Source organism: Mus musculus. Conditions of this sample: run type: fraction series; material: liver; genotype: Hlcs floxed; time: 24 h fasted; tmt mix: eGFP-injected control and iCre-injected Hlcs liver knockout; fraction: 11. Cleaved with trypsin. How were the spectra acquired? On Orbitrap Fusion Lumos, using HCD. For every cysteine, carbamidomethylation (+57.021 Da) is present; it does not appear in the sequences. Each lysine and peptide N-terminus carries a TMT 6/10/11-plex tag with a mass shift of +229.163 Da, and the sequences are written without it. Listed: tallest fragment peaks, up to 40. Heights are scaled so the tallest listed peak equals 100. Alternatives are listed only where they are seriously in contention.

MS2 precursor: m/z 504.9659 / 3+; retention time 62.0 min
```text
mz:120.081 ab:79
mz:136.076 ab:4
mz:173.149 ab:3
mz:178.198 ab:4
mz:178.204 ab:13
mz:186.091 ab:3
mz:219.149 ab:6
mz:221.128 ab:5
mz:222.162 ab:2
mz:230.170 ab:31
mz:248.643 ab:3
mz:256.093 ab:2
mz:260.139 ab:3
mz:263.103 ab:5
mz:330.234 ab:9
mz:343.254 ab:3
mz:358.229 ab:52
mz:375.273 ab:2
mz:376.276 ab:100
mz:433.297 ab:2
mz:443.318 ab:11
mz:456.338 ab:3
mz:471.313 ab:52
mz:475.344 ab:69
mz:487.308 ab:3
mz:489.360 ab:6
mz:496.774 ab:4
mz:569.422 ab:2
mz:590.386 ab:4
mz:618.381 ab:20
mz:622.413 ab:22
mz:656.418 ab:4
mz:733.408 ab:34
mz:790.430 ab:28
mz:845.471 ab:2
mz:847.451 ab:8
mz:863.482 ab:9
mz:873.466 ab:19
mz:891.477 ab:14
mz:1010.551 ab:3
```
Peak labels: y1 376.276, y2 475.344, y3 622.413, b1 358.229, b2 471.313, b3 618.381, b4 733.408, b5 790.430, b6 891.477, b6-H2O 873.466, a1 330.234, a2 443.318, a3 590.386, a6 863.482, internal FN(deam) 263.103, imm. F 120.081, whole tag 230.170
Proposed peptide: QIFN(deam)GTFVK [99%]
Molecular formula: C66[13C]8H115N13[15N]2O18 | Calculated monoisotopic mass: 1511.8754 Da | Explained intensity: 86% | Backbone bonds with an ion: 8 of 8 | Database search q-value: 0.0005 | Stretches of unproven order: none